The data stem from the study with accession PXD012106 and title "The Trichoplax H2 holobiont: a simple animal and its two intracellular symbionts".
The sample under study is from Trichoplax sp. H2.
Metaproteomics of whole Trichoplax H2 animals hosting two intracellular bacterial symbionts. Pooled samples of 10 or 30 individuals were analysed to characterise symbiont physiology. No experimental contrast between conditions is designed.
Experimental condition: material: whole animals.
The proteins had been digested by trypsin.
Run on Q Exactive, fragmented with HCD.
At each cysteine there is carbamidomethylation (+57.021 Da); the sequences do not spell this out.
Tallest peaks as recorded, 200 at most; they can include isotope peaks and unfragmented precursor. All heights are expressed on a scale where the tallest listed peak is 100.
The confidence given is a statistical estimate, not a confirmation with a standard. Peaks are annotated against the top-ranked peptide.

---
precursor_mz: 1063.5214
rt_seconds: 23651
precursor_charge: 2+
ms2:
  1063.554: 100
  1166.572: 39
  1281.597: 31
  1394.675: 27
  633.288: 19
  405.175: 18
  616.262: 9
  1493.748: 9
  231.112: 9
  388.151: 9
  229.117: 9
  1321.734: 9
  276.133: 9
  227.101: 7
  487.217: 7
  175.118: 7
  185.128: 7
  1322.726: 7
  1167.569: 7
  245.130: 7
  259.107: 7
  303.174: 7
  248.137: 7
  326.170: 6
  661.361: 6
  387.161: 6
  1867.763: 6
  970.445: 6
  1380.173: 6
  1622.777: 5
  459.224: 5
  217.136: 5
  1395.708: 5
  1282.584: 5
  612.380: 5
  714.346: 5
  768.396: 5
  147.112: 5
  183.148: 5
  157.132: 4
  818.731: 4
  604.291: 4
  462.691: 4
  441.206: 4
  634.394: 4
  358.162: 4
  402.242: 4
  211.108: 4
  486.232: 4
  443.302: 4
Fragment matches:
- y1, 147.11
- y6, 768.40
- y8, 970.45
- y10, 1166.57
- y11, 1281.60
- y12, 1394.68
- y13, 1493.75
- y14, 1622.78
- b2, 276.13
- b3, 405.18
- b5, 633.29
- b2-17, 259.11
- b3-18, 387.16
- b3-17, 388.15
- b4-18, 486.23
- b4-17, 487.22
- b5-17, 616.26
- b6-18, 714.35
- a2, 248.14
- int EV-18, 211.11
- int LM-28, 217.14
- int EV, 229.12
- int LM, 245.13
- int IDP, 326.17
- int EVE, 358.16
- int VDLM, 459.22
- y10 M+1, 1167.57
Ranking:
1) QFEVEVIDPVSDYVDLMK, very high
PTMs: none
Molecular formula: C96H148N20O32S
Mass error: -0.3 ppm
Matched intensity: 55%
Backbone bonds with an ion: 10 of 17
Source protein: phosphoglucomutase (alpha-D-glucose-1,6-bisphosphate-dependent) (TRIADDRAFT_29275, B3S4S6)
Residues: 180-197
Residues the ladder does not order: Q1-F2, P9-V10, S11-D12, Y13-M17